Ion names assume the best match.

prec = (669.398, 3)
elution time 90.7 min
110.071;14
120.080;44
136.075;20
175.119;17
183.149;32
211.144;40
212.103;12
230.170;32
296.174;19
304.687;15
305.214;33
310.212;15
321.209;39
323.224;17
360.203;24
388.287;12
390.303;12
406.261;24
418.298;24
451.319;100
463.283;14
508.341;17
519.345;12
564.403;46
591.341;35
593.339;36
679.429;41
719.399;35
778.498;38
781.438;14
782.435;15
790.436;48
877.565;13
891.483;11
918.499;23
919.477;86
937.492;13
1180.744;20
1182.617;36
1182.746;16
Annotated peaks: 451.319 is y1, 564.403 is y2, 679.429 is y3, 778.498 is y4, 877.565 is y5, 406.261 is b1, 463.283 is b2, 591.341 is b3, 719.399 is b4, 790.436 is b5, 919.477 is b6, 891.483 is a6, 183.149 is internal-PL-CO, 211.144 is internal-PL, 310.212 is internal-PLV, 305.214 is intact tag
Likeliest peptide: (+304.21)-TGQQAEPLVVDLK(+304.21)
How sure: 99%
Modifications: a TMTpro tag on the N-terminus and a TMTpro tag on K13 | Monoisotopic mass: 2005.1705 Da | Bonds covered: 11 of 12 | Protein: Disabled homolog 2 (Dab2, P98078)

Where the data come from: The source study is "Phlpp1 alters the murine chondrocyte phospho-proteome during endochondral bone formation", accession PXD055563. Organism(s): Mus musculus. Conditions of this sample: material: chondrocytes; extract: total protein (unenriched); fraction: 02. Digestion protease: trypsin. The instrument was Orbitrap Fusion Lumos.